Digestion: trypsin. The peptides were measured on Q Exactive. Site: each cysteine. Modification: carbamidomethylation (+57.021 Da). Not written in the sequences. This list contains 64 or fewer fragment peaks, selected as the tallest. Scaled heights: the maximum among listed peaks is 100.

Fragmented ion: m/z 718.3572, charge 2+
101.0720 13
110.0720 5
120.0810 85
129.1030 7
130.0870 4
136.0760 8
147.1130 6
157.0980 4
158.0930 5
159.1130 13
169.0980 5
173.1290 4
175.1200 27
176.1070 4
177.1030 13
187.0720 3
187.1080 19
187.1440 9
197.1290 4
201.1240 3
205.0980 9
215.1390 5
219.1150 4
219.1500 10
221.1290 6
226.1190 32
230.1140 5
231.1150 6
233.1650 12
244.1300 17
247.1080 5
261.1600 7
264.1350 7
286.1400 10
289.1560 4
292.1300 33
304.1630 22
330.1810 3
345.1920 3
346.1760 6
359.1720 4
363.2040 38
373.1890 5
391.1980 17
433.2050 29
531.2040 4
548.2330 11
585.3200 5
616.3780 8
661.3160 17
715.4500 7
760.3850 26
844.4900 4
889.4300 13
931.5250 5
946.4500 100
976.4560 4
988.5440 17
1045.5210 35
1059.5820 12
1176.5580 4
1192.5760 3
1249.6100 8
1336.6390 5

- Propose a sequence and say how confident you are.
  VSGFVGEVLDEER
Estimated probability: 99%

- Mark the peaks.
  * 175.1200 = y1
* 304.1630 = y2
* 433.2050 = y3
* 548.2330 = y4
* 661.3160 = y5
* 760.3850 = y6
* 889.4300 = y7
* 946.4500 = y8
* 1045.5210 = y9
* 1249.6100 = y11
* 1336.6390 = y12
* 187.1080 = b2
* 244.1300 = b3
* 391.1980 = b4
* 158.0930 = y1-NH3
* 531.2040 = y4-NH3
* 169.0980 = b2-H2O
* 226.1190 = b3-H2O
* 373.1890 = b4-H2O
* 159.1130 = a2
* 363.2040 = a4
* 129.1030 = int. VG-CO
* 157.0980 = int. VG
* 177.1030 = int. GF-CO
* 187.0720 = int. GE
* 205.0980 = int. GF
* 286.1400 = int. VGE
* 292.1300 = int. SGF
* 120.0810 = F immonium

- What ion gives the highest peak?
  The ion y8 accounts for m/z 946.4500: the last 8 residues (GEVLDEER), charge 1+.

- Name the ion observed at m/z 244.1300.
  m/z 244.1300: b3, the first 3 residues (VSG), charge 1+.